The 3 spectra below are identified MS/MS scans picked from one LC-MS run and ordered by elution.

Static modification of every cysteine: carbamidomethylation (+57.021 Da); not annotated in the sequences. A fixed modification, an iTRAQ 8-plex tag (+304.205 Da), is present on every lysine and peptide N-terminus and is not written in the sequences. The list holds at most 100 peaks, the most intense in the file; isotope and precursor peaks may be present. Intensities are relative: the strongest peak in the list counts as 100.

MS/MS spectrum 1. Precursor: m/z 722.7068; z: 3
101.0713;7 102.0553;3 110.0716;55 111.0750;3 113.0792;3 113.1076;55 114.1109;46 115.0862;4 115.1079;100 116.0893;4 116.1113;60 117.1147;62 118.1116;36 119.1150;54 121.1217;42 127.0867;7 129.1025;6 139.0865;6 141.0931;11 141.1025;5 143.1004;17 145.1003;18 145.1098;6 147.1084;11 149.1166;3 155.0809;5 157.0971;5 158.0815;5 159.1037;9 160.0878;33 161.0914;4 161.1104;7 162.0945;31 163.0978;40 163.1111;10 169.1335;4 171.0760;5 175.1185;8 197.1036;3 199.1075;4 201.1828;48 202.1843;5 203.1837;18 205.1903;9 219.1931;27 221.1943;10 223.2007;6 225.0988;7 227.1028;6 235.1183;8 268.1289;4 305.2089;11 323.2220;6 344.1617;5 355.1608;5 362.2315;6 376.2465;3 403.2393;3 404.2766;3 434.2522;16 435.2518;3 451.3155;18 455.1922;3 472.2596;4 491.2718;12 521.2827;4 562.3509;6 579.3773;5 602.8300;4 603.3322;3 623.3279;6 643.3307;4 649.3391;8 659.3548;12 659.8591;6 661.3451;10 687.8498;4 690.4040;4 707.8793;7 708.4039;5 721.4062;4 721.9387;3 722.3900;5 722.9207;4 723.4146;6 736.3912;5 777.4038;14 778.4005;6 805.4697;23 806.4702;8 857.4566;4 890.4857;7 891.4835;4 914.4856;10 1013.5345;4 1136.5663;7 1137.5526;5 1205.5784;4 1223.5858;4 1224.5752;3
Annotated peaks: y1 = 451.3155, y2 = 579.3773, y3 = 708.4039, y4 = 805.4697, y4 2+ = 403.2393, b1 = 434.2522, b2 = 521.2827, b3 = 649.3391, b4 = 777.4038, b5 = 890.4857, b7 = 1136.5663, b8 = 1223.5858, y2-NH3 = 562.3509, y3-H2O = 690.4040, b8-H2O = 1205.5784, int PEQ = 355.1608, immonium Q = 101.0713, immonium E = 102.0553, immonium H = 110.0716, whole tag = 305.2089, reporter ion = 113.1076, reporter ion = 114.1109, reporter ion = 115.1079, reporter ion = 116.1113, reporter ion = 117.1147, reporter ion = 118.1116, reporter ion = 119.1150, reporter ion = 121.1217, immonium H iso1 = 111.0750, b1 iso1 = 435.2518, b4 iso1 = 778.4005, y4 iso1 = 806.4702, b5 iso1 = 891.4835
Plausible peptides:
#1 ESQQLMDSHPEQK as its M+1 isotope | very high
Modified residues: only the fixed ones | Matched intensity: 55% | Residues the ladder does not order: M6-D7

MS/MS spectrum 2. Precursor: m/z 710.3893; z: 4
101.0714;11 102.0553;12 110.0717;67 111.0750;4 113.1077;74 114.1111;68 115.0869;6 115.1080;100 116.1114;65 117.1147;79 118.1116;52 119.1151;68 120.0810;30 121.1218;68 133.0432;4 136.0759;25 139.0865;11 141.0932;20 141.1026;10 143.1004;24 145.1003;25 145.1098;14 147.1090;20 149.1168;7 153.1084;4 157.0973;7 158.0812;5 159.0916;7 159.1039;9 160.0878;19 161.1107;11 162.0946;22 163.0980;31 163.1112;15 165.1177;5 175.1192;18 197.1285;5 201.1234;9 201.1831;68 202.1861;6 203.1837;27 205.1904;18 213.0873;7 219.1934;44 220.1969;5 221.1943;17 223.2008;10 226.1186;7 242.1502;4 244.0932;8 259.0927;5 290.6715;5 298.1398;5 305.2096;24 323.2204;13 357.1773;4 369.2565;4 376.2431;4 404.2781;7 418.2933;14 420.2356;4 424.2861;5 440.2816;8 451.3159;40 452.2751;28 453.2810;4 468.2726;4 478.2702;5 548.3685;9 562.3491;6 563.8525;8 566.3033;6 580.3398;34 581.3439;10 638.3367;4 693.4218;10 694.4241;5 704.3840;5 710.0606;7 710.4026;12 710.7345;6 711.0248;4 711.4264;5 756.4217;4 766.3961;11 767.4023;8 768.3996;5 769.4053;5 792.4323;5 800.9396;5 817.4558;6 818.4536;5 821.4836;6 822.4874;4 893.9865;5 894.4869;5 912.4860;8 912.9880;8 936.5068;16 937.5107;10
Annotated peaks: y1 = 451.3159, y4 2+ = 563.8525, y4 3+ = 376.2431, y8 2+ = 800.9396, y10 2+ = 893.9865, b1 = 452.2751, b2 = 580.3398, b3 = 693.4218, b4 = 821.4836, b5 = 936.5068, y2-H2O = 562.3491, y8-NH3 2+ = 792.4323, a1 = 424.2861, immonium Q = 101.0714, immonium E = 102.0553, whole tag = 305.2096, reporter ion = 113.1077, reporter ion = 114.1111, reporter ion = 115.1080, reporter ion = 116.1114, reporter ion = 117.1147, reporter ion = 118.1116, reporter ion = 119.1151, reporter ion = 121.1218, b1 iso1 = 453.2810, b2 iso1 = 581.3439, b3 iso1 = 694.4241, b4 iso1 = 822.4874, y10 2+ iso1 = 894.4869, b5 iso1 = 937.5107
Plausible peptides:
#1 FQIQDISVETEDNKEK as its M+3 isotope | very high
Modified residues: only the fixed ones | Matched intensity: 50% | Residues the ladder does not order: S7-V8, E9-D12, N13-E15

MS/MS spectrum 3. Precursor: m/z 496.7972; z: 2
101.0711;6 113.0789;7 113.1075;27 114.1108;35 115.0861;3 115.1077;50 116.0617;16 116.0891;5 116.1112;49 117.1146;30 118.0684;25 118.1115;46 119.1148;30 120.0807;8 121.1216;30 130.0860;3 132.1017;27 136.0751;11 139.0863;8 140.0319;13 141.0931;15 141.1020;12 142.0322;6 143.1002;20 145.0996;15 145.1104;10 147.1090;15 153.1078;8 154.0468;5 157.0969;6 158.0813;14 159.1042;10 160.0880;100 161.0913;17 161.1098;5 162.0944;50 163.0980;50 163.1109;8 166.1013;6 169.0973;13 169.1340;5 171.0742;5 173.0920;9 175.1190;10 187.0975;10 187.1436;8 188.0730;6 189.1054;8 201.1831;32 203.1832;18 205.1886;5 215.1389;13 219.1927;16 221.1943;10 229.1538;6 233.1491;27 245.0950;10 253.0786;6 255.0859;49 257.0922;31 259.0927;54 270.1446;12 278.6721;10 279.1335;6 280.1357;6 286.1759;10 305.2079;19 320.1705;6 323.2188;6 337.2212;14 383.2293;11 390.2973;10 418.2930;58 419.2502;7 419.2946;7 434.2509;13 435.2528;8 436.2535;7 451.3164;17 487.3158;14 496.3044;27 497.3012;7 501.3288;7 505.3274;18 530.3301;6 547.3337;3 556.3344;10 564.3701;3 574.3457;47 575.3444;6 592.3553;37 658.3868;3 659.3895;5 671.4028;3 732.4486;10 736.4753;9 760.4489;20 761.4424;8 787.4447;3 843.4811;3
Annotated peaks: y1 = 132.1017, y2 = 233.1491, b1 = 418.2930, b2 = 505.3274, b3 = 592.3553, b5 = 760.4489, y2-H2O = 215.1389, y3-H2O = 286.1759, y4-H2O = 383.2293, b2-H2O = 487.3158, b3-H2O = 574.3457, b4-H2O = 671.4028, b6-H2O = 843.4811, a1 = 390.2973, a3 = 564.3701, a5 = 732.4486, int PAT = 270.1446, reporter ion = 113.1075, reporter ion = 114.1108, reporter ion = 115.1077, reporter ion = 116.1112, reporter ion = 117.1146, reporter ion = 118.1115, reporter ion = 119.1148, reporter ion = 121.1216, b1 iso1 = 419.2946, b3-H2O iso1 = 575.3444
Plausible peptides:
#1 LSSPATL | high
Modified residues: only the fixed ones | Matched intensity: 39% | Cleavage: one end was not made by the enzyme | Residues the ladder does not order: P4-A5

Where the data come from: The biological material was derived from Homo sapiens. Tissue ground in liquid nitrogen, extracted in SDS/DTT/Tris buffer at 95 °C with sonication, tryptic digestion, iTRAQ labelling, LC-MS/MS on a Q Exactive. Proteins were digested with trypsin. Spectrometer: Q Exactive.